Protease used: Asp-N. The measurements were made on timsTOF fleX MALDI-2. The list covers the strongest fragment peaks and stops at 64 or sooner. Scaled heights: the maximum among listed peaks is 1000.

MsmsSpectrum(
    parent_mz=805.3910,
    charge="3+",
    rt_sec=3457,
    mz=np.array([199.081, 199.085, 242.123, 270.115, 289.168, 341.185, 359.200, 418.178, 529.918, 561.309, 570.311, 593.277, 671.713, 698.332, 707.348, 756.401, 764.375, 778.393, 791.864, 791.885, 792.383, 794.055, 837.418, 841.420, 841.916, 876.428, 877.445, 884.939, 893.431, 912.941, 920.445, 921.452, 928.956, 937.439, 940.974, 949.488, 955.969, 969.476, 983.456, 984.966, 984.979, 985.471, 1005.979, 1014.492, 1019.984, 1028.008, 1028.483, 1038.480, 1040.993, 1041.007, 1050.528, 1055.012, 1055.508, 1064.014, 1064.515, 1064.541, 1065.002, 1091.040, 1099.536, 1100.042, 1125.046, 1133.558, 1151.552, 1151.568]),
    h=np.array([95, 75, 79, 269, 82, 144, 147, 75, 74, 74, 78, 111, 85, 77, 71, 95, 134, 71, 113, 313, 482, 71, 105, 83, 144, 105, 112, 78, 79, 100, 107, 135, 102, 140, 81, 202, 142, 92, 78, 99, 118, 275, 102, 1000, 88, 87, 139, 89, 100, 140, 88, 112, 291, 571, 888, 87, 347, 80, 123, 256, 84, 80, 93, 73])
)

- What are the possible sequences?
    ESAVGNAESRYVLTGRYDSAPAT: 0.99

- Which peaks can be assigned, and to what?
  [(341.185, "y(4)-H2O"), (707.348, "y(13)^2+"), (837.418, "b(16)-NH3^2+"), (884.939, "y(16)-NH3^2+"), (893.431, "y(16)^2+"), (920.445, "y(17)-NH3^2+"), (928.956, "y(17)^2+"), (937.439, "y(9)"), (983.456, "b(10)-H2O"), (984.979, "b(18)^2+"), (1005.979, "y(19)-NH3^2+"), (1014.492, "y(19)^2+"), (1019.984, "b(19)-NH3^2+"), (1028.483, "b(19)^2+"), (1038.480, "y(10)"), (1055.012, "b(20)-H2O^2+"), (1055.508, "b(20)-NH3^2+"), (1064.014, "b(20)^2+"), (1064.515, "b(20)^2+ iso1"), (1091.040, "y(21)-NH3^2+"), (1099.536, "y(21)^2+"), (1100.042, "y(21)^2+ iso1"), (1133.558, "y(11)-H2O"), (1151.568, "y(11)")]

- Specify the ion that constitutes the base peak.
  The peak at m/z 1014.492 is y(19)^2+: the last 19 residues (GNAESRYVLTGRYDSAPAT), charge 2+.

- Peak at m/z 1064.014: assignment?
  The peak at m/z 1064.014 is b(20)^2+: the first 20 residues (ESAVGNAESRYVLTGRYDSA), charge 2+.

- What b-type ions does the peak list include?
  b18, b19 and b20.